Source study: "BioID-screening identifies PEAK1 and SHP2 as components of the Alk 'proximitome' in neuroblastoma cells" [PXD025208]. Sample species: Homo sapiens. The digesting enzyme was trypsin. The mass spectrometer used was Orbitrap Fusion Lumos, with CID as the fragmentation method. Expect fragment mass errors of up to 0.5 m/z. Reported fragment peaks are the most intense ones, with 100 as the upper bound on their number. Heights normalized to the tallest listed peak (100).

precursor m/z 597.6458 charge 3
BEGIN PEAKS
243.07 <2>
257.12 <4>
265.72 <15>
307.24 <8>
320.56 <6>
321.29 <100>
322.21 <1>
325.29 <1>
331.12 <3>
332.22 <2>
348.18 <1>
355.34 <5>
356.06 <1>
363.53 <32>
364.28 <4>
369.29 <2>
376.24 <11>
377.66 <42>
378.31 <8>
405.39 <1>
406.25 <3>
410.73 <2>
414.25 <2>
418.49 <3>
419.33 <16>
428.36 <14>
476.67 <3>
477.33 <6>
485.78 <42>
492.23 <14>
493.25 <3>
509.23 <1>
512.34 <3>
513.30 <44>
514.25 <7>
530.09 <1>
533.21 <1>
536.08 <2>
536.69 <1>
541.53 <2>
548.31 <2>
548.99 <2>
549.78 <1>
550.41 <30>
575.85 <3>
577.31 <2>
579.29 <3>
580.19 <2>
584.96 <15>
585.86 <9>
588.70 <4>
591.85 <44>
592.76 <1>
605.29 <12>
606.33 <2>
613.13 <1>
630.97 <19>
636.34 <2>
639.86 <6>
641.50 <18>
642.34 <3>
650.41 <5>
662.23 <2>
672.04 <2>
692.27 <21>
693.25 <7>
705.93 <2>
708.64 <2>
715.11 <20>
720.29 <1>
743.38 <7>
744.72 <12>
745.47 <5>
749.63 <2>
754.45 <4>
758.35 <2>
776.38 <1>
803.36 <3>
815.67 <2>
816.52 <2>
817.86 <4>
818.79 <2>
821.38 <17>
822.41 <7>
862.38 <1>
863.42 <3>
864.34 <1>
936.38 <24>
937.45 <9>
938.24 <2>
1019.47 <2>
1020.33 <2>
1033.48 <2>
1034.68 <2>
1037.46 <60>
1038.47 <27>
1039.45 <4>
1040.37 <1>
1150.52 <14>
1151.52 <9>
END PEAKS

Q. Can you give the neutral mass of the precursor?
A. Subtract 1.00728 from the m/z and multiply the result by 3: 1789.916 Da.

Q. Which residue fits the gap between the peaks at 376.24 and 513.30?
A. The gap equals 137.06 and corresponds to histidine (H), which has a residue mass of 137.06.

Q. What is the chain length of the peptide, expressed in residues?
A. 13 residues long.

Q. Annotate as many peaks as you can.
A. 492.23 -> y4 | 605.29 -> y5 | 692.27 -> y6 | 821.38 -> y7 | 936.38 -> y8 | 1037.46 -> y9 | 1150.52 -> y10 | 575.85 -> y10²⁺ | 639.86 -> y11²⁺ | 376.24 -> b1 | 513.30 -> b2 | 257.12 -> b2²⁺ | 321.29 -> b3²⁺ | 754.45 -> b4 | 377.66 -> b4²⁺ | 428.36 -> b5²⁺ | 485.78 -> b6²⁺ | 550.41 -> b7²⁺ | 650.41 -> b9²⁺ | 715.11 -> b10²⁺ | 803.36 -> y7-H2O | 1019.47 -> y9-H2O | 630.97 -> y11-H2O²⁺ | 584.96 -> b8-H2O²⁺ | 641.50 -> b9-H2O²⁺ or b3 | 591.85 -> p-H2O³⁺ | 493.25 -> y4 iso1 | 514.25 -> b2 iso1 | 606.33 -> y5 iso1 | 693.25 -> y6 iso1 | 822.41 -> y7 iso1 | 937.45 -> y8 iso1 | 1038.47 -> y9 iso1 | 1151.52 -> y10 iso1

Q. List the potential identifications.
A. (+304.21)-AHQITDESLESTR
Probability correct: 99%